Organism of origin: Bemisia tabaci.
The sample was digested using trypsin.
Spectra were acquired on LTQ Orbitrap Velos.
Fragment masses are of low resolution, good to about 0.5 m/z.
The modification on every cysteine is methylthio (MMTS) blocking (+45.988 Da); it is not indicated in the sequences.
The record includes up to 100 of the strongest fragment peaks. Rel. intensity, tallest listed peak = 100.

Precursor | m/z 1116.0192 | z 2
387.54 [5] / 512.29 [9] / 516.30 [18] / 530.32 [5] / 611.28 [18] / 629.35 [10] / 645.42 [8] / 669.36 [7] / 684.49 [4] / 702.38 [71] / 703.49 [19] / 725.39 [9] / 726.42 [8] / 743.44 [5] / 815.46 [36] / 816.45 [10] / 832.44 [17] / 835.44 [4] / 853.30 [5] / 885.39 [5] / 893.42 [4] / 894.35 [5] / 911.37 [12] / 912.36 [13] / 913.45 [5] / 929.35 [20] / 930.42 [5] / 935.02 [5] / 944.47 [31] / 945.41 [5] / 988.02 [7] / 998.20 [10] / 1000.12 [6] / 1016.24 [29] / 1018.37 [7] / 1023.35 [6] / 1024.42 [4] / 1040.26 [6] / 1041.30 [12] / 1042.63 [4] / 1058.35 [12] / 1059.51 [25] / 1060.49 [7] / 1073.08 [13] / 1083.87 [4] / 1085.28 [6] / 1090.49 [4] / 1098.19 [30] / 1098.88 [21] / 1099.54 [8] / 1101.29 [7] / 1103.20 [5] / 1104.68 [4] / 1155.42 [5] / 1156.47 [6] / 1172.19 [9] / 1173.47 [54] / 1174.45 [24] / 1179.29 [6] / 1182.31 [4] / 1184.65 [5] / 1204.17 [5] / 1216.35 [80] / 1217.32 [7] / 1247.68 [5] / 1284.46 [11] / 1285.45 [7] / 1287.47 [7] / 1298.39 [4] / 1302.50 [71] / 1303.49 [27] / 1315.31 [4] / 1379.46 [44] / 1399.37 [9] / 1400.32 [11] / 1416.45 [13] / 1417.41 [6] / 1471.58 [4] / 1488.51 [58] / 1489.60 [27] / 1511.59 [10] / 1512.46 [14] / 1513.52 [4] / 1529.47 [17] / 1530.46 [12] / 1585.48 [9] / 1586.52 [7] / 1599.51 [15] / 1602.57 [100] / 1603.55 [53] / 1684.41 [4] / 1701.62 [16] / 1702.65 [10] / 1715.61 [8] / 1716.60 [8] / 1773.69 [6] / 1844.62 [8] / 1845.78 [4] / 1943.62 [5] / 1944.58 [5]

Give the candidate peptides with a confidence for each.
TLEDAVNWENDELGEEVLR, probability 90%

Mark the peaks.
516.30 y4+, 645.42 y5+, 702.38 y6+, 815.46 y7+, 944.47 y8+, 1059.51 y9+, 1173.47 y10+, 1302.50 y11+, 1488.51 y12+, 1602.57 y13+, 1701.62 y14+, 629.35 b6+, 743.44 b7+, 929.35 b8+, 1058.35 b9+, 1172.19 b10+, 1287.47 b11+, 1416.45 b12+, 1529.47 b13+, 1715.61 b15+, 1844.62 b16+, 1943.62 b17+, 1156.47 y10-NH3+, 1284.46 y11-H2O+, 1471.58 y12-NH3+, 1585.48 y13-NH3+, 512.29 b5-H2O+, 611.28 b6-H2O+, 725.39 b7-H2O+, 911.37 b8-H2O+, 912.36 b8-NH3+, 1040.26 b9-H2O+, 1399.37 b12-NH3+, 1511.59 b13-H2O+, 1512.46 b13-NH3+, 1041.30 b9-NH3+ or y9-H2O+, 703.49 y6+ iso1, 816.45 y7+ iso1, 913.45 b8-NH3+ iso1, 930.42 b8+ iso1, 945.41 y8+ iso1, 1060.49 y9+ iso1, 1174.45 y10+ iso1, 1303.49 y11+ iso1, 1417.41 b12+ iso1, 1489.60 y12+ iso1, 1513.52 b13-NH3+ iso1, 1530.46 b13+ iso1, 1603.55 y13+ iso1, 1702.65 y14+ iso1, 1716.60 b15+ iso1, 1845.78 b16+ iso1, 1944.58 b17+ iso1

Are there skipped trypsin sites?
There are none.

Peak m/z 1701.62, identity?
The peak at m/z 1701.62 is the ion y14+, which here means the last 14 residues (VNWENDELGEEVLR), charge 1+.

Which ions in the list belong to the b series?
b6, b7, b8, b9, b10, b11, b12, b13, b15, b16 and b17.

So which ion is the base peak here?
The identity of the m/z 1602.57 peak is y13+: the last 13 residues (NWENDELGEEVLR), charge 1+.